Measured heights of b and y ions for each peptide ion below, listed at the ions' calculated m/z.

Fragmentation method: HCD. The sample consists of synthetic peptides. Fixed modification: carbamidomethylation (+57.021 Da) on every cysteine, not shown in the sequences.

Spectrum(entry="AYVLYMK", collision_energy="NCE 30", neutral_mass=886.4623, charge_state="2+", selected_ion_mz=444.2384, peak_list=[(147.113,26,"y1"),(235.108,55,"b2"),(278.153,50,"y2"),(334.176,7,"b3"),(408.720,1,"y6²⁺"),(441.217,55,"y3"),(554.301,57,"y4"),(653.369,100,"y5"),(816.432,13,"y6")])

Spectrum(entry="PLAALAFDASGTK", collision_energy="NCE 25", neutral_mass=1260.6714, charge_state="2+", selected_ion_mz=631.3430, peak_list=[(147.113,6,"y1"),(211.144,82,"b2"),(248.160,2,"y2"),(282.181,59,"b3"),(305.182,5,"y3"),(353.218,69,"b4"),(392.214,4,"y4"),(463.251,11,"y5"),(466.302,42,"b5"),(537.340,26,"b6"),(578.278,14,"y6"),(582.817,3,"y12²⁺"),(684.408,4,"b7"),(725.346,44,"y7"),(796.384,85,"y8"),(799.435,5,"b8"),(909.468,55,"y9"),(957.504,2,"b10"),(980.505,39,"y10"),(1051.542,100,"y11"),(1164.626,14,"y12")])

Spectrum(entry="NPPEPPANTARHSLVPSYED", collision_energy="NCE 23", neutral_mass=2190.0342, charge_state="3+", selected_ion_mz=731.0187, peak_list=[(134.045,3,"y1"),(212.103,27,"b2"),(263.087,7,"y2"),(438.198,5,"b4"),(610.235,59,"y5"),(741.876,9,"b14²⁺"),(791.410,36,"b15²⁺"),(877.429,85,"y16²⁺"),(941.950,12,"y17²⁺"),(964.984,4,"b18²⁺"),(990.477,100,"y18²⁺")])

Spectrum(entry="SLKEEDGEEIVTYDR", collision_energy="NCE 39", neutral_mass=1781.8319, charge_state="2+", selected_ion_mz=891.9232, peak_list=[(175.119,100,"y1"),(201.123,30,"b2"),(290.146,8,"y2"),(453.209,9,"y3"),(458.261,20,"b4"),(554.257,33,"y4"),(653.325,27,"y5"),(766.409,18,"y6"),(895.452,29,"y7"),(1024.495,6,"y8"),(1081.516,71,"y9"),(1196.543,31,"y10"),(1325.586,33,"y11"),(1454.628,22,"y12"),(1582.723,7,"y13")])

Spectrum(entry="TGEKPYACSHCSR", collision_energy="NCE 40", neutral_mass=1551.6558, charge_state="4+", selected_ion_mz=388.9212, peak_list=[(159.076,51,"b2"),(175.119,67,"y1"),(262.151,22,"y2"),(280.124,32,"y4²⁺"),(323.640,13,"y5²⁺"),(403.655,27,"y6²⁺"),(422.182,80,"y3"),(439.174,41,"y7²⁺"),(520.705,34,"y8²⁺"),(559.241,45,"y4"),(569.232,26,"y9²⁺"),(646.263,63,"b11²⁺"),(646.273,63,"y5"),(806.303,74,"y6"),(877.340,100,"y7"),(1040.404,55,"y8")])

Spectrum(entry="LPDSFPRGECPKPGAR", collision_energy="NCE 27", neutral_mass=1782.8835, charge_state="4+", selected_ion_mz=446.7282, peak_list=[(175.119,1,"y1"),(200.619,1,"y4²⁺"),(211.144,1,"b2"),(303.178,1,"y3"),(313.193,1,"y6²⁺"),(326.171,1,"b3"),(393.208,1,"y7²⁺"),(400.230,11,"y4"),(408.880,1,"y11³⁺"),(413.203,1,"b4"),(457.903,1,"y12³⁺"),(462.227,1,"b12³⁺"),(486.240,1,"y9²⁺"),(486.914,10,"y13³⁺"),(500.248,1,"b9²⁺"),(525.256,24,"y14³⁺"),(528.325,1,"y5"),(537.265,1,"b15³⁺"),(557.607,100,"y15³⁺"),(564.291,1,"y10²⁺"),(580.264,1,"b10²⁺"),(612.817,3,"y11²⁺"),(625.378,1,"y6"),(686.351,1,"y12²⁺"),(692.838,1,"b12²⁺"),(729.867,5,"y13²⁺"),(785.409,1,"y7"),(787.381,5,"y14²⁺")])

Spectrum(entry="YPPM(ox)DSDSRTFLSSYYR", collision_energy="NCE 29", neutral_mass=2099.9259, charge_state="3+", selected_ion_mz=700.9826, peak_list=[(175.119,5,"y1"),(261.123,18,"b2"),(588.278,2,"y4"),(640.325,59,"y10²⁺"),(675.310,3,"y5"),(697.839,2,"y11²⁺"),(741.355,10,"y12²⁺"),(788.394,2,"y6"),(798.868,9,"y13²⁺"),(800.851,1,"b14²⁺"),(822.297,3,"b7"),(872.386,7,"y14²⁺"),(882.383,1,"b15²⁺"),(920.912,100,"y15²⁺"),(935.462,2,"y7"),(969.439,4,"y16²⁺"),(1036.510,2,"y8"),(1166.478,1,"b10")])

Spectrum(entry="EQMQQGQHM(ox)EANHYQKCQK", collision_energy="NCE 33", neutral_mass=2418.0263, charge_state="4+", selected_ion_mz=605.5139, peak_list=[(147.113,9,"y1"),(258.108,47,"b2"),(427.713,12,"y6²⁺"),(435.202,38,"y3"),(496.243,14,"y7²⁺"),(517.208,9,"b4"),(530.570,37,"y12³⁺"),(563.297,32,"y4"),(588.783,17,"y9²⁺"),(592.263,100,"y14³⁺"),(634.949,33,"y15³⁺"),(653.304,14,"y10²⁺"),(691.356,33,"y5"),(715.628,31,"b17³⁺"),(721.316,60,"y17³⁺"),(726.822,34,"y11²⁺"),(795.351,39,"y12²⁺"),(854.419,58,"y6"),(887.891,54,"y14²⁺"),(991.478,11,"y7")])

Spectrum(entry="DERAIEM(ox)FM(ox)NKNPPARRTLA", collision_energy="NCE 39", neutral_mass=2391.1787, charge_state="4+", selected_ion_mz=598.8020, peak_list=[(203.139,6,"y2"),(245.077,27,"b2"),(293.153,8,"b5²⁺"),(357.674,9,"b6²⁺"),(401.178,20,"b3"),(413.242,5,"y11³⁺"),(431.192,10,"b7²⁺"),(441.269,78,"y8²⁺"),(462.254,9,"y12³⁺"),(472.215,39,"b4"),(498.291,49,"y9²⁺"),(511.277,12,"y13³⁺"),(562.338,45,"y10²⁺"),(585.299,55,"b5"),(619.360,100,"y11²⁺"),(692.878,23,"y12²⁺"),(714.342,88,"b6"),(766.412,10,"y13²⁺"),(861.377,15,"b7"),(881.532,7,"y8")])

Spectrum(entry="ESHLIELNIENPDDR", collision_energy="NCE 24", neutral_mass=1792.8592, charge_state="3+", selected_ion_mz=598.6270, peak_list=[(175.119,5,"y1"),(217.082,1,"b2"),(251.616,26,"y4²⁺"),(290.146,15,"y2"),(290.658,1,"b5²⁺"),(308.638,12,"y5²⁺"),(354.141,3,"b3"),(355.179,2,"b6²⁺"),(373.159,4,"y6²⁺"),(405.173,4,"y3"),(411.721,6,"b7²⁺"),(429.701,8,"y7²⁺"),(467.225,7,"b4"),(468.743,30,"b8²⁺"),(486.723,3,"y8²⁺"),(502.226,76,"y4"),(525.285,17,"b9²⁺"),(543.265,1,"y9²⁺"),(580.309,13,"b5"),(589.806,8,"b10²⁺"),(607.786,1,"y10²⁺"),(616.269,100,"y5"),(646.828,2,"b11²⁺"),(664.328,1,"y11²⁺"),(695.354,1,"b12²⁺"),(709.352,26,"b6"),(745.311,84,"y6"),(822.436,22,"b7"),(858.395,16,"y7"),(936.479,76,"b8"),(972.438,5,"y8"),(1049.563,12,"b9"),(1085.522,1,"y9"),(1178.605,5,"b10"),(1292.648,2,"b11")])

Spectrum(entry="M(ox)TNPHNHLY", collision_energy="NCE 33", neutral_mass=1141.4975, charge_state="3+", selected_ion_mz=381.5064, peak_list=[(182.081,100,"y1"),(249.090,13,"b2"),(295.165,35,"y2"),(356.148,28,"b6²⁺"),(390.693,83,"y6²⁺"),(432.224,20,"y3"),(447.714,10,"y7²⁺"),(460.186,14,"b4"),(546.267,36,"y4"),(711.288,36,"b6"),(780.379,22,"y6")])

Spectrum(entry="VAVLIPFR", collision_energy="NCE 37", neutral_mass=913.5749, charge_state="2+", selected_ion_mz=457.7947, peak_list=[(171.113,86,"b2"),(175.119,39,"y1"),(266.666,1,"y4²⁺"),(270.181,28,"b3"),(322.187,4,"y2"),(383.265,3,"b4"),(419.240,100,"y3"),(532.324,59,"y4"),(645.408,78,"y5"),(744.477,47,"y6"),(815.514,27,"y7")])